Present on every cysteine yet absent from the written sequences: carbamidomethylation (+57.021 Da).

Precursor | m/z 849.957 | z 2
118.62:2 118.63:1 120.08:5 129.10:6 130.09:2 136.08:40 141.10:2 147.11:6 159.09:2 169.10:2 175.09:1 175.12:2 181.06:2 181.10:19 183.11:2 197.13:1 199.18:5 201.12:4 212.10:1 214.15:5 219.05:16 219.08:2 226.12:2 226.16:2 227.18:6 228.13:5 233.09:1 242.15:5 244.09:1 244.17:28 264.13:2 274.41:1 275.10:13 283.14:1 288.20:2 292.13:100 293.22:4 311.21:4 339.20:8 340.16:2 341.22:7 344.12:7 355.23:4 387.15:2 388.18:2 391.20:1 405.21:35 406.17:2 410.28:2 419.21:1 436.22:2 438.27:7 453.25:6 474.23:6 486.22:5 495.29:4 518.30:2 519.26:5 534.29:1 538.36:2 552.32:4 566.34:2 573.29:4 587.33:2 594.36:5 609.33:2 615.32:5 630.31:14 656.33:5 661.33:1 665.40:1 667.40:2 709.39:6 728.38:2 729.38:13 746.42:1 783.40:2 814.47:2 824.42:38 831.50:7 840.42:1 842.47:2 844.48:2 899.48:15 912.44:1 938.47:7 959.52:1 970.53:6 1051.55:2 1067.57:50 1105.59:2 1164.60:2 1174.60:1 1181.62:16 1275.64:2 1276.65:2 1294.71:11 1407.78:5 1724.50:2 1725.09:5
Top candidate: YQILNPAGIVGVDDPK
P(correct): 0.99
Alternative assignments: n/a
Mods: none | Theoretical neutral mass: 1697.8988 Da | Intensity explained: 68% | Cleavages seen: 13 of 15 | Protein match: RH59876p (Mhc-RB, B8A423) | Location: 723-738 | Protein's organism: Drosophila melanogaster | Measured neutral mass: 1697.899 Da
Ion assignments:
* 292.13 = b2+
* 1067.57 = y11+
* 136.08 = immonium Y
* 405.21 = b3+
* 244.17 = y2+
* 1181.62 = y12+
* 899.48 = y9+
* 630.31 = y6+
* 275.10 = b2-NH3+
* 729.38 = b6+
* 1294.71 = y13+
* 339.20 = internal PAGI
* 341.22 = internal ILN
* 438.27 = internal ILNP
* 147.11 = y1+
* 227.18 = internal IL
* 129.10 = y1-H2O+
* 970.53 = b9+
* 474.23 = y4+
* 615.32 = b5-NH3+
* 199.18 = internal IL-CO
* 1407.78 = y14+
* 242.15 = internal QI
* 214.15 = internal QI-CO
* 228.13 = internal LN
* 495.29 = internal PAGIVG
* 355.23 = internal QIL
* 573.29 = y5+
* 518.30 = b4+
* 226.16 = y2-H2O+
* 226.12 = internal PAG
* 169.10 = internal PA
* 783.40 = b7-NH3+
* 387.15 = internal GVDD
* 1164.60 = y12-NH3+
* 842.47 = y8+
* 130.09 = y1-NH3+
* 264.13 = a2+
* 388.18 = b3-NH3+
* 141.10 = internal PA-CO
* 340.16 = internal NPAG
* 212.10 = internal NP
* 283.14 = internal NPA
* 534.29 = y11++
* 840.42 = b8-NH3+

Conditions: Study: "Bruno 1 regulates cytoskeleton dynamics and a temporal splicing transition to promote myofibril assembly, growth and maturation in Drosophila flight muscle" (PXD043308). Species: Drosophila melanogaster. Dissected flight muscle (30 flies per sample) processed with iST kit (trypsin); peptides separated on 25 cm C18 nanoLC column, 100 min gradient; Q Exactive HF, data-dependent top-10 acquisition, label-free. Conditions of this sample: material: flight muscle. Protein digestion was performed with trypsin. Fragmentation was carried out by HCD, with Q Exactive HF as the instrument.